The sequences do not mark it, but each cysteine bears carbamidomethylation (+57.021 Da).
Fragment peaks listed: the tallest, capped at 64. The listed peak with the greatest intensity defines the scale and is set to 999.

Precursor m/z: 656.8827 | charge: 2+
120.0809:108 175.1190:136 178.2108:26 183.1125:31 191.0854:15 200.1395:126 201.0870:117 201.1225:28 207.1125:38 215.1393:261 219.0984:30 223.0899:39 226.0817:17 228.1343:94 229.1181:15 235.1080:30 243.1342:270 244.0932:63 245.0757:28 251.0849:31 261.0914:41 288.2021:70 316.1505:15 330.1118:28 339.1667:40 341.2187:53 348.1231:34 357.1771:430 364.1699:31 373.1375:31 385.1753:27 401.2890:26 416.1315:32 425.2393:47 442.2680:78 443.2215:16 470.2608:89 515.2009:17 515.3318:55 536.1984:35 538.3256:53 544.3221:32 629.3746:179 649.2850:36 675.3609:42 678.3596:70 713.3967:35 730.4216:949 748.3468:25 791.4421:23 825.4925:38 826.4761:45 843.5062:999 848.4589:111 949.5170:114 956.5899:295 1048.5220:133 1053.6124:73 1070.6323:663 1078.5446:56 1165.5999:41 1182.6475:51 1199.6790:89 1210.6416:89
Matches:
#1 LENLLTNNLIR, probability 99%
Calculated mass: 1311.7510 Da
Bonds covered: 10 of 10
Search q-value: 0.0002
Measured neutral mass: 1311.751 Da
Peak labels: y1 = 175.1190, internal-NL-CO = 200.1395, a2 = 215.1393, internal-EN-H2O = 226.0817, internal-NL = 228.1343, b2 = 243.1342, internal-EN = 244.0932, y2 = 288.2021, b3-H2O = 339.1667, internal-NLL = 341.2187, b3 = 357.1771, y3 = 401.2890, a4 = 442.2680, b4 = 470.2608, y4 = 515.3318, y5 = 629.3746, y6-NH3 = 713.3967, y6 = 730.4216, y7-H2O = 825.4925, y7-NH3 = 826.4761, y7 = 843.5062, y8 = 956.5899, y9-NH3 = 1053.6124, y9 = 1070.6323, y10-NH3 = 1182.6475, y10 = 1199.6790

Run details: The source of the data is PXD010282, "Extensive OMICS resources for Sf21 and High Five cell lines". The study's record names Spodoptera frugiperda and Trichoplusia ni. The sample: strain: High Five; material: cells; extract: tryptic peptides, high pH reversed-phase prefractionated; method: MaxQuant Andromeda peak list, HCD FTMS. The proteins underwent trypsin digestion. Fragment m/z values are singly charged equivalents where a charge could be assigned, and as recorded otherwise.